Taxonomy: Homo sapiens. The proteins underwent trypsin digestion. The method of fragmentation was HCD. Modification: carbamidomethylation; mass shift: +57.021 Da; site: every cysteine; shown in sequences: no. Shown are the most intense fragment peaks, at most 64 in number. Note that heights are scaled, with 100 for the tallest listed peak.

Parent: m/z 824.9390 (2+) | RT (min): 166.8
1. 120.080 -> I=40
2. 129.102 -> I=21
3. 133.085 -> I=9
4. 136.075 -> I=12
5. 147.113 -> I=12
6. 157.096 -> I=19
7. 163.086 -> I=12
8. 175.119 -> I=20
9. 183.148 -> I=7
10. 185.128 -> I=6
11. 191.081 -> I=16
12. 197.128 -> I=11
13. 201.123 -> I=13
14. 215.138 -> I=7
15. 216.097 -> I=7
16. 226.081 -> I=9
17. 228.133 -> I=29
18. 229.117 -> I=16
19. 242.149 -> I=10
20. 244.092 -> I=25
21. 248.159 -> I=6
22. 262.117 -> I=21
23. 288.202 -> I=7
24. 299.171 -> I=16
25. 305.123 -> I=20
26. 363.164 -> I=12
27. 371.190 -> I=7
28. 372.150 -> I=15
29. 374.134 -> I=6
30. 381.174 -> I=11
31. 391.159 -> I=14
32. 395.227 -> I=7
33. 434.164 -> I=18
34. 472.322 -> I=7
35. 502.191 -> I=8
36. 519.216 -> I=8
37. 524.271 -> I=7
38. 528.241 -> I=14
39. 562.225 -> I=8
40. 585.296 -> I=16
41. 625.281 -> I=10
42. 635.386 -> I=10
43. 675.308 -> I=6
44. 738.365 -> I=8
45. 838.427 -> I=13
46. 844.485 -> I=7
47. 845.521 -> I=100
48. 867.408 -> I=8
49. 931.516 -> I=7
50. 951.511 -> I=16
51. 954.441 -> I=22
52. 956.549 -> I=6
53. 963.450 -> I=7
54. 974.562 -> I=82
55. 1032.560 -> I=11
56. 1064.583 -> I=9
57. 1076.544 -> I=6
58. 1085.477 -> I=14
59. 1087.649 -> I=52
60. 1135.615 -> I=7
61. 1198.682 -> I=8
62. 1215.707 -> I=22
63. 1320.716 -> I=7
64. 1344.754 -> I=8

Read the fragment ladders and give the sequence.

The precursor's neutral mass is 1647.863 Da, given m/z 824.9390 and charge 2+.

y-ion ladder, read starting at the C-terminus, from H2O plus a proton (19.018):
y1 175.119: +156.101 = R
y2 288.202: +113.083 = L/I
y4 472.322: +184.120 = a gap that could be A + L/I
y5 635.386: +163.064 = Y
y7 845.521: +210.135 = a gap that could be L/I + P
y8 974.562: +129.041 = E
y9 1087.649: +113.087 = L/I
y10 1215.707: +128.058 = Q
y11 1344.754: +129.047 = E
From: last y ion; to: whole peptide (MH+); difference: 304.12 = a gap (residues unknown)

b series | from N-terminus | start H+ (1.007):
b1 191.081: +190.074 = F with the terminal +43.01
b2 305.123: +114.042 = N
b3 434.164: +129.041 = E
b4 562.225: +128.061 = Q
b5 675.308: +113.083 = L/I

The steps fix [+43.0058]-FNEQLE(210.135 Da)Y(184.120 Da)LR, where a mass stands for residues that they leave open. Each L may be isoleucine.

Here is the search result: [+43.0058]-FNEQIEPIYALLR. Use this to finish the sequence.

PI weighs 210.137, for the gap of 210.135.
AL weighs 184.121, for the gap of 184.120.
Whole peptide: calculated 1647.862 Da, measured 1647.863.

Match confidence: fairly high, 90%
Matched peaks:
immonium F: 120.080
immonium Y: 136.075
a1: 163.086
y1: 175.119
internal AL: 185.128
b1: 191.081
internal NE-CO: 216.097
internal NE-H2O: 226.081
internal QI: 242.149
internal NE: 244.092
y2: 288.202
b2: 305.123
internal EQI: 371.190
internal NEQ: 372.150
b3: 434.164
y4: 472.322
b4: 562.225
y5: 635.386
b5: 675.308
y7: 845.521
y8-H2O: 956.549
y8: 974.562
y9: 1087.649
y10-NH3: 1198.682
y10: 1215.707
y11: 1344.754